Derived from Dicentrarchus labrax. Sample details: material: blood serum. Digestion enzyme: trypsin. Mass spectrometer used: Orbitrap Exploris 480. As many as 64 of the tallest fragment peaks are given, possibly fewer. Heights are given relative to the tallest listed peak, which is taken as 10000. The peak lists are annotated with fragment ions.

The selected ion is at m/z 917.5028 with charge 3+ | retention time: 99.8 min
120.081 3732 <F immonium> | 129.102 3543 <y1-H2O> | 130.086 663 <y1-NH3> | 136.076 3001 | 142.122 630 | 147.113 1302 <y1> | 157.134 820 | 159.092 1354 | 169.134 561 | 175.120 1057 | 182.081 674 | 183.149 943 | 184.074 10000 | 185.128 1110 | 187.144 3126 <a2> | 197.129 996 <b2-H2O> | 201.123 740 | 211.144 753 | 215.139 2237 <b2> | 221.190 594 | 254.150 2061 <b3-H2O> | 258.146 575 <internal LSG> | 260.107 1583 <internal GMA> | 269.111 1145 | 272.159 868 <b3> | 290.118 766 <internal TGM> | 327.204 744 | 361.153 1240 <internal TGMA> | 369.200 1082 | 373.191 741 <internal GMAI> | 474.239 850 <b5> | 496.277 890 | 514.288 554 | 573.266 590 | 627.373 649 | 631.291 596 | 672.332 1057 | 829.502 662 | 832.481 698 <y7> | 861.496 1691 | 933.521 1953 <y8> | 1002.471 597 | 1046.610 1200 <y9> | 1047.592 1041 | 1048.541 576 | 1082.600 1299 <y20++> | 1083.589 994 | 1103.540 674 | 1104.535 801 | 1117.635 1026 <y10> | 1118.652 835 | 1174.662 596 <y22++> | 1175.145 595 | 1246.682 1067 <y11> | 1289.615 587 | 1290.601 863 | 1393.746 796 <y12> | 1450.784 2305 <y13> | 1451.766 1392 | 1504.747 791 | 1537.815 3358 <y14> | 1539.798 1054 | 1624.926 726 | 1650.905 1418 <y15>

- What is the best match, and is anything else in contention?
  1) LTGMAIADITLLSGFEALTTDLDKLK	99%

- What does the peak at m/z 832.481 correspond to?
  m/z 832.481, ion y7, the last 7 residues (TDLDKLK), charge 1+.

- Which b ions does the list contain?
  b2, b3 and b5.

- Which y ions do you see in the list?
  y1, y7, y8, y9, y10, y11, y12, y13, y14, y15, y20 and y22.